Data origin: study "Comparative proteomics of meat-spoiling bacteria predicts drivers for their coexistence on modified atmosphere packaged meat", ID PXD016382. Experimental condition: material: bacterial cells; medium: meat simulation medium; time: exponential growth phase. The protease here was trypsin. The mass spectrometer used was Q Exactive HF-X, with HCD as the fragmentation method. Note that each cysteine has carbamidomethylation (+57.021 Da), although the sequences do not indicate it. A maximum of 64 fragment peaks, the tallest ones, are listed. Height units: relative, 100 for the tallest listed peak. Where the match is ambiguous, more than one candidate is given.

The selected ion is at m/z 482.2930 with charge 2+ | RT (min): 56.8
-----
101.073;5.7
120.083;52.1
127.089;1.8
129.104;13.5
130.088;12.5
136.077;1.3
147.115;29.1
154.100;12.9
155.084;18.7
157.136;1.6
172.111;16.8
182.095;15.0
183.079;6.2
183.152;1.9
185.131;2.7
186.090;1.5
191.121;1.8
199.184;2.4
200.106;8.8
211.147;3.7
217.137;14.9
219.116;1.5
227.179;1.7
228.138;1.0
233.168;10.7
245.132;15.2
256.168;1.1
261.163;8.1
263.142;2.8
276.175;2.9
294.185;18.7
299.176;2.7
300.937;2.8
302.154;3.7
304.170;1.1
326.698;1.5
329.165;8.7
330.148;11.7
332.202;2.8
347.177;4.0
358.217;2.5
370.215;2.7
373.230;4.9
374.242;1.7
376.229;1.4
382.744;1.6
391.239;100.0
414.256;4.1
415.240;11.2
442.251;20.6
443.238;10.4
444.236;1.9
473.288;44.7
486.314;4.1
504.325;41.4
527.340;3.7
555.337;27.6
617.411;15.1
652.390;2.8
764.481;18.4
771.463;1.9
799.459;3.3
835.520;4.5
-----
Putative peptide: QAFLLPFK
Estimated confidence: 99%
Chemical formula: C49H74N10O10
Theoretical neutral mass: 962.5589 Da
Matched intensity: 87%
Backbone bonds with an ion: 7 of 7
Order taken from the database: none
Matched peaks: 147.115 [y1] | 294.185 [y2] | 391.239 [y3] | 504.325 [y4] | 617.411 [y5] | 764.481 [y6] | 382.744 [y6^2] | 835.520 [y7] | 200.106 [b2] | 347.177 [b3] | 129.104 [y1-18] | 130.088 [y1-17] | 276.175 [y2-18] | 373.230 [y3-18] | 486.314 [y4-18] | 182.095 [b2-18] | 183.079 [b2-17] | 329.165 [b3-18] | 330.148 [b3-17] | 442.251 [b4-18] | 443.238 [b4-17] | 555.337 [b5-18] | 652.390 [b6-18] | 799.459 [b7-18] | 101.073 [a1] | 172.111 [a2] | 473.288 [parent-18^2] | 183.152 [internal LP-28] | 191.121 [internal AF-28] | 199.184 [internal LL-28] | 211.147 [internal LP] | 217.137 [internal PF-28] | 219.116 [internal AF] | 227.179 [internal LL] | 233.168 [internal FL-28] | 245.132 [internal PF] | 261.163 [internal FL] | 332.202 [internal AFL] | 358.217 [internal LPF] | 120.083 [F immonium]